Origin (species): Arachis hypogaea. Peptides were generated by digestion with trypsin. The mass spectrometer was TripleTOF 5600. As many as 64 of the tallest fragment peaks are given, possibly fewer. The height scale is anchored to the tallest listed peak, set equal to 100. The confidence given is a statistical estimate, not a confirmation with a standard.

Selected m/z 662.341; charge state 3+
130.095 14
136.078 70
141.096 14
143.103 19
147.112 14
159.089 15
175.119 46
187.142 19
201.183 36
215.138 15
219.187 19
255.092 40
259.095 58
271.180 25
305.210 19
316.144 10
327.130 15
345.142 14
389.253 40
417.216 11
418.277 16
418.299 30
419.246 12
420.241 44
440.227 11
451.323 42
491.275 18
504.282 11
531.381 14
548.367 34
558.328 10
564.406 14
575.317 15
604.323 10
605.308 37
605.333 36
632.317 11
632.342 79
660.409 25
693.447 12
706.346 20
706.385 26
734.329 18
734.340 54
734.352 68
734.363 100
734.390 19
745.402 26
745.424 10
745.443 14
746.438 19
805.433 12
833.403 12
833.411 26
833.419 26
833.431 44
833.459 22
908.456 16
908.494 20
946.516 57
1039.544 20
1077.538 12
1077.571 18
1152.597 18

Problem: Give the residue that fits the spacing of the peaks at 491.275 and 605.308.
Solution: gap=114.033; residue=asparagine (N); residue mass=114.043

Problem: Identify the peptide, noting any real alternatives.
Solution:
  (+304.21)-DANEVLMYLGADTLR, probability 0.99

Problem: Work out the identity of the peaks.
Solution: 734.363 is b4; 632.342 is y6; 136.078 is Y immonium; 946.516 is b6; 175.119 is y1; 420.241 is b1; 833.431 is b5; 389.253 is y3; 605.308 is b3; 271.180 is y2-NH3; 908.494 is y8; 1039.544 is y9; 491.275 is b2; 1077.571 is b7; 1152.597 is y10; 215.138 is internal-TL; 575.317 is y5; 345.142 is internal-GADT; 504.282 is y4; 745.424 is y7

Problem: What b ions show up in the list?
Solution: b1, b2, b3, b4, b5, b6 and b7.

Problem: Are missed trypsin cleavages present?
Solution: No missed cleavages.

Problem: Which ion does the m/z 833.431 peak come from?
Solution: m/z 833.431 represents b5, namely the first 5 residues (DANEV), charge 1+.

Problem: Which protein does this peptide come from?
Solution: SF4 helicase domain-containing protein (Ahy_B04g069000, A0A444ZBK6), residues 376 to 390; number of other genes with the same peptide: 1.